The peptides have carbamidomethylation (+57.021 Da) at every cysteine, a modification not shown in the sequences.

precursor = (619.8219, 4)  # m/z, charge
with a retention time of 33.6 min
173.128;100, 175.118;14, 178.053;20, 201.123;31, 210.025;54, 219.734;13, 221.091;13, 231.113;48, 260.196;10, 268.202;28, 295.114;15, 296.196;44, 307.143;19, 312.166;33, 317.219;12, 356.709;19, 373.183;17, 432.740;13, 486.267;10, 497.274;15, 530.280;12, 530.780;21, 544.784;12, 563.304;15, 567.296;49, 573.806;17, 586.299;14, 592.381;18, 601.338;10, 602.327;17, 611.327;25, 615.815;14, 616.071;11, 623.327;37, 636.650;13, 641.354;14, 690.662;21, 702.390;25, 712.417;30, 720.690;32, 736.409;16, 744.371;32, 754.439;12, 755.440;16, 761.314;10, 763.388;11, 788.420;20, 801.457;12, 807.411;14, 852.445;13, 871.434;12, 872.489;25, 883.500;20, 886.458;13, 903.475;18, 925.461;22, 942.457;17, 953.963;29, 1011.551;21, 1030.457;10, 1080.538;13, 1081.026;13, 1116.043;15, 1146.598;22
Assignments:
  312.166 b5^2
  317.219 y3
  373.183 b3
  432.740 b7^2
  486.267 b4
  530.280 y9^2
  544.784 b9^2
  623.327 b5
  720.690 b18^3
  736.409 b6
  744.371 b19^3
  763.388 y13^2
  1080.538 b18^2
  1116.043 b19^2
Peptide call: TRDLHIQSHISENRDEVEAVK
Estimated probability: 0.99
Mods: none; Formula: C103H170N34O37; Theoretical neutral mass: 2475.2466 Da; Matched intensity: 20%; Bonds covered: 10 of 20; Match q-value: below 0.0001; Protein: Guanine deaminase (GDA, Q9Y2T3); Species: Homo sapiens; Order not fixed by the main ion series: T1-D3, I10-E12, N13-E18, V20-K21

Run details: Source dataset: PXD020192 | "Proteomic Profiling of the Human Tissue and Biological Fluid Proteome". Species: Homo sapiens. Conditions of this sample: material: frontal cortex; clinical group: normal. Digest: trypsin. Data were collected with HCD fragmentation on Q Exactive HF.